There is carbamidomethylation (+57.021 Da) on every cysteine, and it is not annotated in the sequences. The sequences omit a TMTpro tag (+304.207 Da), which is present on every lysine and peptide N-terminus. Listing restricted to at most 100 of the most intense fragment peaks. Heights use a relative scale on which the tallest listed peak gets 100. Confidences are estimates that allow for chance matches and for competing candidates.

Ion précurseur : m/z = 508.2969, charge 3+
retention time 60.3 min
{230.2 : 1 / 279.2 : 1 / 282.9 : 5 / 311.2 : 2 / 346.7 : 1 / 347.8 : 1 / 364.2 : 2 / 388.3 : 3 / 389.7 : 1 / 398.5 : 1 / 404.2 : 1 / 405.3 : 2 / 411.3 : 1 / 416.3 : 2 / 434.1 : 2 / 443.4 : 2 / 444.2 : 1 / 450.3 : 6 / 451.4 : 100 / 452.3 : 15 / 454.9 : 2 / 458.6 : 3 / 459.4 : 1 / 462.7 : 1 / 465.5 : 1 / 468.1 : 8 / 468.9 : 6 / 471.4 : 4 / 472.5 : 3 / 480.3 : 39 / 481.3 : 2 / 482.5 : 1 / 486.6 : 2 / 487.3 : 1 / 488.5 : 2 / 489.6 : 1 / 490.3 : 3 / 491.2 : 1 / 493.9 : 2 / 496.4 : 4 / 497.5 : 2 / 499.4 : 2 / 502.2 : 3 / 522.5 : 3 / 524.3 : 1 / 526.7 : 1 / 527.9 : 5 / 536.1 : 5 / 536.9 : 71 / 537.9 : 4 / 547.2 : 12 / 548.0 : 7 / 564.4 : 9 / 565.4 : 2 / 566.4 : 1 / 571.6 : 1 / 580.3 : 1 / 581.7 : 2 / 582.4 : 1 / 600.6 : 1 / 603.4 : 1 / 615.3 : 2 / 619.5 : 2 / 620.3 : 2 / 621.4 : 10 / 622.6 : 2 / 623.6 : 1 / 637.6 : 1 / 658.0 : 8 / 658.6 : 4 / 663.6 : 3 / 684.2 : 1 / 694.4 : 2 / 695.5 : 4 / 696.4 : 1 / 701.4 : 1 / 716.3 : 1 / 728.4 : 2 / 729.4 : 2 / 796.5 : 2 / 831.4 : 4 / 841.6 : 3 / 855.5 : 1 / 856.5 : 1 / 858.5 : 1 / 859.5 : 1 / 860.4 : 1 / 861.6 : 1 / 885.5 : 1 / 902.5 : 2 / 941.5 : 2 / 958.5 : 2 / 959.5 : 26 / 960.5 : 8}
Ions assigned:
y1 +K	451.4
y2 +L	564.4
y2 2+	282.9
y3 +G	621.4
y3 2+	311.2
y6 2+ +TDA	454.9
b1 +Y	468.1
b4 +FTD	831.4
b5 +A	902.5
b6 +G	959.5
b6 2+	480.3
b7 2+ +L	536.9
b6-H2O 2+	471.4
y1 13C	452.3
y2 13C	565.4
y3 13C	622.6
b6 13C	960.5
Candidates, best first:
#1 YFTDAGLK, probability 0.99
Elemental formula: C59[13C]14H113N11[15N]4O19 | Share of listed intensity explained: 65% | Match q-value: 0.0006 | Source protein: eIF5-mimic protein 1 (BZW2, Q9Y6E2) | Protein positions: 233-240 | Species: Homo sapiens | Precursor neutral mass: 1521.869 Da | Order taken from the database: T3-D4

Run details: This sample is of Homo sapiens origin. Recorded for this sample: material: retina (macular punch inferior to fovea); mixed in multiplex: post-mortem interval 12 h and 18 h, 7 donors; fraction: high pH fraction 31% acetonitrile. Enzymatic digestion was performed using trypsin. MS2 spectra: CID, acquired on Orbitrap Eclipse. The fragment scans are low resolution (about ±0.5 m/z).